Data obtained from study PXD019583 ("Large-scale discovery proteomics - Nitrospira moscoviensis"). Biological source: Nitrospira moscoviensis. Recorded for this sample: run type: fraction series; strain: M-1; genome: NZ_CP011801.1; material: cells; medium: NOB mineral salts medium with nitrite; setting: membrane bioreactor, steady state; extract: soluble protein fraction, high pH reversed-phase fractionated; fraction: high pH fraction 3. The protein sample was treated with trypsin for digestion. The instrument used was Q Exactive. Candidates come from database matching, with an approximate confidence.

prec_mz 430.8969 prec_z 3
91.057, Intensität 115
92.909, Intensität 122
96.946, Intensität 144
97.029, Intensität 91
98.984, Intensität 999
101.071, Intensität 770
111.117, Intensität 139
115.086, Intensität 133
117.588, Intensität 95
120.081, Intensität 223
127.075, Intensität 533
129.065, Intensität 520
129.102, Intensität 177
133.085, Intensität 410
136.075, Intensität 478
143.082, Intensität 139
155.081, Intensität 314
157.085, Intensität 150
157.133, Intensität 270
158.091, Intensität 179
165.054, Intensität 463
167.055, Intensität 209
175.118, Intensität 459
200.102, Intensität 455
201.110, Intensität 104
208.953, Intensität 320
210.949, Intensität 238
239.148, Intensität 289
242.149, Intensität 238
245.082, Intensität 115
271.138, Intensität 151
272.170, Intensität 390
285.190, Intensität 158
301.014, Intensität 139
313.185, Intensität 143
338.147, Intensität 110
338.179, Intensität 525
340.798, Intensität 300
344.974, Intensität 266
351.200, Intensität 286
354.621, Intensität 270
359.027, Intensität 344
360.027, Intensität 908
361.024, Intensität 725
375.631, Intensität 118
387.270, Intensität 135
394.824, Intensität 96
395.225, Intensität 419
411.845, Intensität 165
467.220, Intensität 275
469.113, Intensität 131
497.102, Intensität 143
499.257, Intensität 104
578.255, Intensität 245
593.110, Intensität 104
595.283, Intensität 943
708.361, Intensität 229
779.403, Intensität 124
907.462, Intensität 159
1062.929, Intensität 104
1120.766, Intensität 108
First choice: GAAALGAAIQEYR
Match confidence: secure
Modifications: none | Chemical formula: C56H91N17O18 | Theoretical neutral mass: 1289.6728 Da | Share of listed intensity explained: 34% | Bonds covered: 10 of 12 | Species: Nitrospira moscoviensis | Precursor neutral mass: 1289.669 Da | Residues whose order the peaks leave open: G1-A2, G6-A7
Identified fragments:
y1: 175.118
y2: 338.179
y3: 467.220
y4: 595.283
y5: 708.361
y6: 779.403
y8: 907.462
b2: 129.065
b3: 200.102
b4: 271.138
y1-NH3: 158.091
y4-NH3: 578.255
a2: 101.071
int ALG: 242.149
int AIQ: 313.185
immonium Y: 136.075